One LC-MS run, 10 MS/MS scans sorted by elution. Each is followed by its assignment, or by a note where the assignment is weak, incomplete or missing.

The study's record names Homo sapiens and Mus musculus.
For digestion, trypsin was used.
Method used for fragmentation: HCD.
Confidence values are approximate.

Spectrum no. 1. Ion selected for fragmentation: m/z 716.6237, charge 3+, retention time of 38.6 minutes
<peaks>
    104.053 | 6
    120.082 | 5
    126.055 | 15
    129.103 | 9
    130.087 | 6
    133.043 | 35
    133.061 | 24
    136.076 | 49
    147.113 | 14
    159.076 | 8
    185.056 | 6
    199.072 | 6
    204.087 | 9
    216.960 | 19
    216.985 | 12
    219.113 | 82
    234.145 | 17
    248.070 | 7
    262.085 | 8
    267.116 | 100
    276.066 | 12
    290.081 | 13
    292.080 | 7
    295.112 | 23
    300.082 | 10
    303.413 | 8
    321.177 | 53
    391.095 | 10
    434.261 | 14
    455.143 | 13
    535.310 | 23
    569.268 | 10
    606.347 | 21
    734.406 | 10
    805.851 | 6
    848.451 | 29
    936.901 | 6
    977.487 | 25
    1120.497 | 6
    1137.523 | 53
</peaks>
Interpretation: DC[Carbamidomethyl]DFLEDGEERN[HexNAc]C[Carbamidomethyl]TGK
Conf.: long shot, 30%
Peaks accounted for: 147.113 (y1), 805.851 (y12^2+), 936.901 (y14^2+), 276.066 (b2), 391.095 (b3), 129.103 (y1-H2O), 130.087 (y1-NH3), 248.070 (a2), 120.082 (immonium F), 133.043 (immonium C(cam))

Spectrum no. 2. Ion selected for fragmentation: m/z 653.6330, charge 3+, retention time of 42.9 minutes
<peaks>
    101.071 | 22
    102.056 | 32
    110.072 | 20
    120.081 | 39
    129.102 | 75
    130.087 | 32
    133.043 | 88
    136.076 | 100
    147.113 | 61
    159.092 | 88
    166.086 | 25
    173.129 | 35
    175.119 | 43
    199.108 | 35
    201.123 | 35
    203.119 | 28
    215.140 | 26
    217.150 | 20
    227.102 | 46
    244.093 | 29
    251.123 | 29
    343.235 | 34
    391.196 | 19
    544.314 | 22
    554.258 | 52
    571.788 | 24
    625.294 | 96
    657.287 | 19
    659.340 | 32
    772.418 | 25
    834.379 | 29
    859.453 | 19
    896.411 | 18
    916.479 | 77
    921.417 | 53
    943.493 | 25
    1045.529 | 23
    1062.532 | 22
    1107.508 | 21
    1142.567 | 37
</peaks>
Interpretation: N[Deamidated]QQEGVC[Carbamidomethyl]PEGSIDNSPVK
Conf.: likely, 65%
Could also be: NQ[Deamidated]QEGVC[Carbamidomethyl]PEGSIDNSPVK - long shot, 30%
Same sequence; the site is what is uncertain.
Organism: Mus musculus
Peaks accounted for (first sequence): 147.113 (y1), 343.235 (y3), 544.314 (y5), 659.340 (y6), 772.418 (y7), 859.453 (y8), 916.479 (y9), 1045.529 (y10), 1142.567 (y11), 571.788 (y11^2+), 244.093 (b2), 657.287 (b6), 129.102 (y1-H2O), 130.087 (y1-NH3), 101.071 (immonium Q), 102.056 (immonium E), 133.043 (immonium C(cam))

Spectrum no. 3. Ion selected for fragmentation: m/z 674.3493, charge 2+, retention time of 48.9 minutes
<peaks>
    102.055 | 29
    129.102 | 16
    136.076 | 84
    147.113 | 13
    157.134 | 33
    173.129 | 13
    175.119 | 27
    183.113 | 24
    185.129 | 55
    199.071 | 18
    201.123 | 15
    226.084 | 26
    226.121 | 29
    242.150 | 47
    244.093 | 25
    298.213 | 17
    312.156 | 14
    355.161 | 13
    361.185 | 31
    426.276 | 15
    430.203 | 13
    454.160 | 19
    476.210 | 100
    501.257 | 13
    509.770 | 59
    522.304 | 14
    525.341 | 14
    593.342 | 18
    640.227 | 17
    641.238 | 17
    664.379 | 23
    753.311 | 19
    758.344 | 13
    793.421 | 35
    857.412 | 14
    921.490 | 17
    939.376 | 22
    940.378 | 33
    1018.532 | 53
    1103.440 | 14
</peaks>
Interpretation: LSEPQEAAALYR
Conf.: near certain, 99%
Formula: C59H94N16O20
Calculated monoisotopic mass: 1346.6830 Da
Backbone bonds with an ion: 7 of 11
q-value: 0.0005
Organism: Mus musculus
Residues whose order the peaks leave open: L1-S2, P4-Q5, A9-Y11
Peaks accounted for: 175.119 (y1), 522.304 (y4), 593.342 (y5), 664.379 (y6), 793.421 (y7), 1018.532 (y9), 509.770 (y9^2+), 201.123 (b2), 501.257 (y9-NH3^2+), 183.113 (b2-H2O), 312.156 (b3-H2O), 173.129 (a2), 355.161 (int(EPQ)), 102.055 (immonium E), 136.076 (immonium Y)

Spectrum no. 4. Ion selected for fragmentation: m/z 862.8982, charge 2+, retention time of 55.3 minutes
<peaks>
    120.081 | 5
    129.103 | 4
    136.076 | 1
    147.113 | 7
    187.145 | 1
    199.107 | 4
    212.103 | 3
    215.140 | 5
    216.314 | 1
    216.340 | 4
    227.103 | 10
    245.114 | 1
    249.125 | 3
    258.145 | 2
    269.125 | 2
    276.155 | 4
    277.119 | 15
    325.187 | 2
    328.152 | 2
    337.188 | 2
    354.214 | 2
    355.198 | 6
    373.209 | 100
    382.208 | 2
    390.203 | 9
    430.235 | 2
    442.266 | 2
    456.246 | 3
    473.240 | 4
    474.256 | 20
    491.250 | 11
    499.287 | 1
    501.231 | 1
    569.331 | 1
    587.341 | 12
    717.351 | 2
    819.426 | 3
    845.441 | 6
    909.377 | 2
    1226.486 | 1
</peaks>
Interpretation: AADKDTC[Carbamidomethyl]FSTEGPNLV
Conf.: very likely, 90%
Formula: C72H113N19O28S
Calculated monoisotopic mass: 1723.7723 Da
Backbone bonds with an ion: 4 of 15
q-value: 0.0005
Organism: Mus musculus
Residues whose order the peaks leave open: A1-D5, T6-F8, S9-E11, P13-V16
Peaks accounted for: 442.266 (y4), 499.287 (y5), 501.231 (b5), 909.377 (b8), 120.081 (immonium F)

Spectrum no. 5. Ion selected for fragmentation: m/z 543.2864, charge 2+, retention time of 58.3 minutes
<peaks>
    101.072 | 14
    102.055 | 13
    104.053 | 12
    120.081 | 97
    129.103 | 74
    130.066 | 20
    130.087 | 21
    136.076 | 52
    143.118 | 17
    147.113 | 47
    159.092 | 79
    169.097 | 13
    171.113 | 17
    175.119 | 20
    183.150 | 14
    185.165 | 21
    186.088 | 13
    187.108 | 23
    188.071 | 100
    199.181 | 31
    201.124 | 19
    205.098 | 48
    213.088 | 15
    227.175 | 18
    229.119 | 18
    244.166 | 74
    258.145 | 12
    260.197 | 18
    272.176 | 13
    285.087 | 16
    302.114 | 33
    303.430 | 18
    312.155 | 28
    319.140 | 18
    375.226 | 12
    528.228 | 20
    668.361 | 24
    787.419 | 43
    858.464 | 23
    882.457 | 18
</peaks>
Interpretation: LDKPDVVNW
Conf.: likely, 75%
Peaks accounted for: 205.098 (y1), 319.140 (y2), 229.119 (b2), 668.361 (b6), 302.114 (y2-NH3), 201.124 (a2), 312.155 (int(PDV)), 159.092 (immonium W)

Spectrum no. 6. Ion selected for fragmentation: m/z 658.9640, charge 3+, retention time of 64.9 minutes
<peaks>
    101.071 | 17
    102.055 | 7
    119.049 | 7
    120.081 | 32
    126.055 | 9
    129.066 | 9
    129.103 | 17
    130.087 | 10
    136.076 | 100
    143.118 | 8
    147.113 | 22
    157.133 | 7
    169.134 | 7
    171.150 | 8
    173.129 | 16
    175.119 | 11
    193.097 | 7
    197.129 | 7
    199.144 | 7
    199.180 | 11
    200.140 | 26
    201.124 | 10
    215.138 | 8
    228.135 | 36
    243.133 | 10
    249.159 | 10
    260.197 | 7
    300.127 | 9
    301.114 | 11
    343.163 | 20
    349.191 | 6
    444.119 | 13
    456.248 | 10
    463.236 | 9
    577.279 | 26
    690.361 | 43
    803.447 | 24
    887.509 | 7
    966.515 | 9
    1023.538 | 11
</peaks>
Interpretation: EN[Deamidated]GC[Carbamidomethyl]FQQSGYLLNNAMK
Conf.: very likely, 90%
Formula: C83H127N23O29S2
Calculated monoisotopic mass: 1973.8611 Da
Backbone bonds with an ion: 8 of 16
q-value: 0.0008
Organism: Mus musculus
Residues whose order the peaks leave open: E1-S8, A15-M16
Peaks accounted for: 147.113 (y1), 349.191 (y3), 463.236 (y4), 577.279 (y5), 690.361 (y6), 803.447 (y7), 966.515 (y8), 1023.538 (y9), 129.103 (y1-H2O), 130.087 (y1-NH3), 444.119 (b4-H2O), 102.055 (a1), 200.140 (int(LN-CO)), 228.135 (int(LN)), 101.071 (immonium Q), 120.081 (immonium F), 136.076 (immonium Y)

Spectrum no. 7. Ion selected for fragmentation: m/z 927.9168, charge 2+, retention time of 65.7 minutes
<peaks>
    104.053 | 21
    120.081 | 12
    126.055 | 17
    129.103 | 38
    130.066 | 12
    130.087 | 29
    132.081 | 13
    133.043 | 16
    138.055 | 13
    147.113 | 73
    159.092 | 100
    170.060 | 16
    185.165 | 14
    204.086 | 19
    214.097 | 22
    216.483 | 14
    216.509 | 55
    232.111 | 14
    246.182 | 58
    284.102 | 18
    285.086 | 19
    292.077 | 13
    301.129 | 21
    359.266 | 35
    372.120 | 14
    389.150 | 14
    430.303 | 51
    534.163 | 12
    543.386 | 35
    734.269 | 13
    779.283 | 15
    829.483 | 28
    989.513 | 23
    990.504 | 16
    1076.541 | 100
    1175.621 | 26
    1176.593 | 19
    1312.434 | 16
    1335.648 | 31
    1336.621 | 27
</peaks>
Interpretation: WN[Deamidated]SMC[Carbamidomethyl]VSC[Carbamidomethyl]GNDIALVK
Conf.: toss-up, 60%
Peaks accounted for: 147.113 (y1), 246.182 (y2), 359.266 (y3), 430.303 (y4), 543.386 (y5), 829.483 (y8), 989.513 (y9), 1076.541 (y10), 1175.621 (y11), 1335.648 (y12), 389.150 (b3), 779.283 (b6), 1312.434 (b11), 129.103 (y1-H2O), 130.087 (y1-NH3), 284.102 (b2-H2O), 285.086 (b2-NH3), 372.120 (b3-NH3), 292.077 (int(MC[Carbamidomethyl])), 104.053 (immonium M), 133.043 (immonium C(cam)), 159.092 (immonium W)

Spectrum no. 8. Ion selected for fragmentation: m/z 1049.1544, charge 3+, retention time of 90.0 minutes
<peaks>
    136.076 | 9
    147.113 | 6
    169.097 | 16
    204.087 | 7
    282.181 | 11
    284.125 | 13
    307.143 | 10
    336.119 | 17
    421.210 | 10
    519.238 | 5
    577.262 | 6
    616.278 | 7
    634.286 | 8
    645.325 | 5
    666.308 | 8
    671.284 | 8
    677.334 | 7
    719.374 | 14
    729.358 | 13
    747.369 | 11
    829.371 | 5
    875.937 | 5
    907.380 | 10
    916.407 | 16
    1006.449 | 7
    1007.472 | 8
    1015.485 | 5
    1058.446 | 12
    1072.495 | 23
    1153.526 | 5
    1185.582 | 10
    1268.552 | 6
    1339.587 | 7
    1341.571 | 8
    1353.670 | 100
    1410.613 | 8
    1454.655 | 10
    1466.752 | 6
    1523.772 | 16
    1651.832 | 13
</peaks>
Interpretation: LSEVEHDTM[Oxidation]PADLPAIAADFVEDQEVC[Carbamidomethyl]K
Conf.: likely, 80%
Could also be: LSEVEH[Oxidation]DTMPADLPAIAADFVEDQEVC[Carbamidomethyl]K - long shot, 5%
Same sequence; the site is what is uncertain.
Organism: Mus musculus
Peaks accounted for (first sequence): 147.113 (y1), 307.143 (y2), 907.380 (y7), 1006.449 (y8), 1153.526 (y9), 577.262 (y9^2+), 1268.552 (y10), 1339.587 (y11), 1410.613 (y12), 1058.446 (b9), 1341.571 (b12), 671.284 (b12^2+), 1454.655 (b13), 677.334 (b6-H2O), 282.181 (int(LPA)), 284.125 (int(PAD))

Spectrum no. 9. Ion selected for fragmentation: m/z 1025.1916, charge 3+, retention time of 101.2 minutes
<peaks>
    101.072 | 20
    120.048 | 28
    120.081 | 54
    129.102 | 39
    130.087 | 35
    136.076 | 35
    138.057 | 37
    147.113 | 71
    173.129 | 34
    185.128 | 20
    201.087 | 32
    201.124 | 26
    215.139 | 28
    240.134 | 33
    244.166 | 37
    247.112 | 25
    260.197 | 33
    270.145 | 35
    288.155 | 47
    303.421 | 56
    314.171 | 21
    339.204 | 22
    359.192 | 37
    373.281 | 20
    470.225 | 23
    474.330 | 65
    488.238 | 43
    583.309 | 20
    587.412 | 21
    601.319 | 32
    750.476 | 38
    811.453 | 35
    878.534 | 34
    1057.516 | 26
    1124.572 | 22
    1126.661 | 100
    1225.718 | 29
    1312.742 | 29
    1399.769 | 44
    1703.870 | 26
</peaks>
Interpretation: SSIAELNN[Deamidated]NIQSVSDTSSVTFQYLTLLK
Conf.: toss-up, 45%
Could also be: SSIAELNNN[Deamidated]IQSVSDTSSVTFQYLTLLK - long shot, 30%; SSIAELN[Deamidated]NNIQSVSDTSSVTFQYLTLLK - long shot, 25%
Same sequence; the site is what is uncertain.
Organism: Mus musculus
Peaks accounted for (first sequence): 147.113 (y1), 260.197 (y2), 373.281 (y3), 474.330 (y4), 587.412 (y5), 750.476 (y6), 878.534 (y7), 1225.718 (y10), 1312.742 (y11), 288.155 (b3), 359.192 (b4), 488.238 (b5), 601.319 (b6), 1057.516 (b10), 129.102 (y1-H2O), 130.087 (y1-NH3), 270.145 (b3-H2O), 470.225 (b5-H2O), 583.309 (b6-H2O), 173.129 (int(SI-CO)), 185.128 (int(IA)), 201.087 (int(AE)), 201.124 (int(SI)), 215.139 (int(LT)), 314.171 (int(IAE)), 101.072 (immonium Q), 120.081 (immonium F), 136.076 (immonium Y)

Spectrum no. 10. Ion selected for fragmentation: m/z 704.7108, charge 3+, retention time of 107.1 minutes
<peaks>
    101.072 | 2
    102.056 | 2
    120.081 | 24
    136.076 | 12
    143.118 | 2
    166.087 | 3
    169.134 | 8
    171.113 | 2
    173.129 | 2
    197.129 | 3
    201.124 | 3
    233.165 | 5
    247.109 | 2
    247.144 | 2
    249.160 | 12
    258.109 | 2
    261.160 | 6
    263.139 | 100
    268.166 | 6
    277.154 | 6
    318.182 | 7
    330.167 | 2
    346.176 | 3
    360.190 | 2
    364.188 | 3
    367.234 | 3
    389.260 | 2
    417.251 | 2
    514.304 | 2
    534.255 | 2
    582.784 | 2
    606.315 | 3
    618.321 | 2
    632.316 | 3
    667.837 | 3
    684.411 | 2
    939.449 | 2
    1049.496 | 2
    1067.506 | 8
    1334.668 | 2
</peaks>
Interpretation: YISLEGFEQPVAVFLGVPF
Conf.: very likely, 90%
Formula: C104H150N20O27
Calculated monoisotopic mass: 2111.0979 Da
Backbone bonds with an ion: 8 of 18
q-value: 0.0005
Organism: Mus musculus
Residues whose order the peaks leave open: Y1-I2, L4-E5, G6-E8, P10-A12, V13-V17
Peaks accounted for: 166.087 (y1), 263.139 (y2), 277.154 (b2), 364.188 (b3), 606.315 (b5), 939.449 (b8), 1067.506 (b9), 1334.668 (b12), 346.176 (b3-H2O), 1049.496 (b9-H2O), 249.160 (a2), 143.118 (int(VA-CO)), 169.134 (int(PV-CO)), 171.113 (int(VA)), 173.129 (int(IS-CO)), 197.129 (int(PV)), 201.124 (int(IS)), 233.165 (int(FL-CO)), 247.144 (int(VF)), 258.109 (int(EQ)), 261.160 (int(FL)), 268.166 (int(PVA)), 318.182 (int(AVF)), 330.167 (int(SLE)), 367.234 (int(PVAV)), 417.251 (int(VAVF)), 514.304 (int(PVAVF)), 101.072 (immonium Q), 102.056 (immonium E), 120.081 (immonium F), 136.076 (immonium Y)